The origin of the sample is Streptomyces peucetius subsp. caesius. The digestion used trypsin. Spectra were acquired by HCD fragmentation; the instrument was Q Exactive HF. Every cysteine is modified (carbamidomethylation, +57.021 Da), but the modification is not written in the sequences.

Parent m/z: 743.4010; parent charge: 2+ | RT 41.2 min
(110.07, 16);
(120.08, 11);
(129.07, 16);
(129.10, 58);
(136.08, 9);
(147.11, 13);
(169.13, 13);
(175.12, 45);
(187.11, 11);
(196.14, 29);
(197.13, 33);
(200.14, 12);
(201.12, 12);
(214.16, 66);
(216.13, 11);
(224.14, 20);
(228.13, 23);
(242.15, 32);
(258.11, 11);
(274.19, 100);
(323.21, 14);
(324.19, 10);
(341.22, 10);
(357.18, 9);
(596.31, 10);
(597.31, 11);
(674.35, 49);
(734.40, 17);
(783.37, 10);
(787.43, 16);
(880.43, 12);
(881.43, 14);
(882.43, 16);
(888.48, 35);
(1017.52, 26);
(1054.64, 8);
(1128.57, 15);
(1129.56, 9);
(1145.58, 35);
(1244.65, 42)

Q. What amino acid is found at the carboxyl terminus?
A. R (arginine).

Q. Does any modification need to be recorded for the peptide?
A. No, none to report.

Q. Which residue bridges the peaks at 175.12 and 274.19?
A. The residue matching the gap of 99.07 is valine (V), residue mass 99.07.

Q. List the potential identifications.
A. QIVQETLGVEDVR
Estimated confidence: 0.99

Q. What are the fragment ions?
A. y1+ at 175.12; VQ-CO internal at 200.14; a2+ at 214.16; b2-H2O+ at 224.14; VQ internal at 228.13; b2+ at 242.15; QE internal at 258.11; y2+ at 274.19; b3-H2O+ at 323.21; b3-NH3+ at 324.19; b3+ at 341.22; VQE internal at 357.18; y6+ at 674.35; precursor-H2O++ at 734.40; y7+ at 787.43; y8+ at 888.48; y9+ at 1017.52; y10+ at 1145.58; y11+ at 1244.65

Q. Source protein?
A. Molybdopterin-dependent oxidoreductase (OGH68_13400, A0ABY6IHM3), residues 500 to 512.

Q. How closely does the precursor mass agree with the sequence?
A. Theory gives m/z 743.3990; the error is then +2.7 ppm.